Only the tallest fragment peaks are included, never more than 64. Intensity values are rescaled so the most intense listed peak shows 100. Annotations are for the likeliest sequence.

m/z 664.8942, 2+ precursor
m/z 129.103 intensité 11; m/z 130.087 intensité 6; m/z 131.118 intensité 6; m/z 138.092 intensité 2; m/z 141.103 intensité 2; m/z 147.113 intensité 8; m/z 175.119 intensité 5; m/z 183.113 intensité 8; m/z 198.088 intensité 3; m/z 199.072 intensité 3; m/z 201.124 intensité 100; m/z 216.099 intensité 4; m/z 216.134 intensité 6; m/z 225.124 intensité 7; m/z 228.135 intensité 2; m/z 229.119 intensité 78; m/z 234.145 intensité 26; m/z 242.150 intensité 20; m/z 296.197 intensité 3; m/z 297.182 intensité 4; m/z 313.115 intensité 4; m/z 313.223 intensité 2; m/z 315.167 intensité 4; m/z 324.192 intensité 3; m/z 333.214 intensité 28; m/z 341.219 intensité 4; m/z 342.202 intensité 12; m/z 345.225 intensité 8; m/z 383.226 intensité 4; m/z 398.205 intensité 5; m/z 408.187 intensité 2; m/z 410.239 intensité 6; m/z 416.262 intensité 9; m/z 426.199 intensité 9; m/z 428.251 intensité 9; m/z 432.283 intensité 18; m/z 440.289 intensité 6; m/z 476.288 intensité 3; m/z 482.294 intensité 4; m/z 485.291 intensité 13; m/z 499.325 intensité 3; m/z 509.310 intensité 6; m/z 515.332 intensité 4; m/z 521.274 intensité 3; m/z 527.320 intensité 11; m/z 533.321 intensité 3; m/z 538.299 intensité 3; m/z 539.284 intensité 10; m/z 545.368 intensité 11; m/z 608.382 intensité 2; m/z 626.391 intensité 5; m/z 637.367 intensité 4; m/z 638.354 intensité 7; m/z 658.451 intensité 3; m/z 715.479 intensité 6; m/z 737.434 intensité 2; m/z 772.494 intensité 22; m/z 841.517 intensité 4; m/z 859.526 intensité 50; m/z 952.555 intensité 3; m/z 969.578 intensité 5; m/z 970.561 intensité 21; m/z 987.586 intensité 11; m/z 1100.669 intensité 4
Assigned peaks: 147.113 y1 +K, 234.145 y2 +S, 333.214 y3 +V, 432.283 y4 +V, 545.368 y5 +L, 658.451 y6 +L, 715.479 y7 +G, 772.494 y8 +G, 859.526 y9 +S, 987.586 y10 +Q, 1100.669 y11 +L, 229.119 b2 +DL, 342.202 b3 +L, 129.103 y1-H2O, 130.087 y1-NH3, 216.134 y2-H2O, 841.517 y9-H2O, 969.578 y10-H2O, 970.561 y10-NH3, 485.291 y10-H2O^2, 324.192 b3-H2O, 539.284 b5-H2O, 201.124 a2, 198.088 QS-H2O internal, 216.099 QS internal, 228.135 GGL internal, 242.150 LQ internal, 315.167 SGGL internal, 341.219 GGLL internal
Peptide call: DLLQSGGLLVVSK (0.99)
Mods: none
Formula: C59H105N15O19
Calculated monoisotopic mass: 1327.7711 Da
Explained intensity: 75%
Bonds covered: 11 of 12
Protein match: Prostamide/prostaglandin F synthase (PRXL2B, Q8TBF2)
Location: 141-153
Species: Homo sapiens

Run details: The sample comes from Homo sapiens. The method of fragmentation was HCD.